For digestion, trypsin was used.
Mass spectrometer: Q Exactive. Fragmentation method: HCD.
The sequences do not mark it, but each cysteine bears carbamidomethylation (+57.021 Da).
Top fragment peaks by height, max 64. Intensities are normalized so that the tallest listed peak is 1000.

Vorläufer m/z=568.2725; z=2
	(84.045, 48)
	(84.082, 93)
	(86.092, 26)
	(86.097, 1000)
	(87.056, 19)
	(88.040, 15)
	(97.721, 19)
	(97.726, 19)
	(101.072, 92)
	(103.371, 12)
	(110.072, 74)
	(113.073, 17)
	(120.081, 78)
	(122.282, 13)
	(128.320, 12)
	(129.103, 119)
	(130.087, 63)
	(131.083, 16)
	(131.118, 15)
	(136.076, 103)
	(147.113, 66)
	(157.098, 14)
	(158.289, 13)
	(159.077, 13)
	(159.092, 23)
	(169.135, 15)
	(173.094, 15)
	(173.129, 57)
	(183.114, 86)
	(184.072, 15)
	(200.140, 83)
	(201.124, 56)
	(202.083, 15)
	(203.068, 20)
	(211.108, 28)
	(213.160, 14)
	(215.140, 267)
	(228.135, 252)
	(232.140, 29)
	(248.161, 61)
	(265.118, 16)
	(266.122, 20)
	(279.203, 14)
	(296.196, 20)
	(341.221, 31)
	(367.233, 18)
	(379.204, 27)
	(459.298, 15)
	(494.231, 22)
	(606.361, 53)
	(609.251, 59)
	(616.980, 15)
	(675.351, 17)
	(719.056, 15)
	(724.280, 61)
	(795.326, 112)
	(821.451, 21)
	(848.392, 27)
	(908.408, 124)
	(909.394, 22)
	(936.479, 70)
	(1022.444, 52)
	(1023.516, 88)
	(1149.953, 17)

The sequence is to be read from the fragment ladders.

Taking the precursor at m/z 568.2725 with its charge of 2+, we get a neutral mass of 1134.530 Da.

Start at 19.018 (water plus a proton) and follow the y series from the C-terminus:
y1 147.113: +128.095 = K
y2 248.161: +101.048 = T
y3 379.204: +131.043 = M
y4 494.231: +115.027 = D
y5 609.251: +115.020 = D
y6 724.280: +115.029 = D
y7 795.326: +71.046 = A
y8 908.408: +113.082 = L/I
y9 1022.444: +114.036 = N
Interval from the last y ion to the full peptide (MH+): 113.09 = L/I

b ladder from the N-terminus, baseline proton = 1.007:
b2 228.135: +227.128 = a gap that fits A + R, or L/I + N, or Q + V (order open)
b3 341.221: +113.086 = L/I

The matched peptide is INLADDDMTK, calculated mass 1134.523 Da. Caveat: nothing in these steps tells L from I.

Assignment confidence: 99%
Matched peaks:
147.113 y1
248.161 y2
379.204 y3
494.231 y4
609.251 y5
724.280 y6
795.326 y7
908.408 y8
1022.444 y9
228.135 b2
341.221 b3
129.103 y1-18
130.087 y1-17
211.108 b2-17
200.140 a2
84.082 immonium K-17
86.097 immonium L/I
87.056 immonium N
88.040 immonium D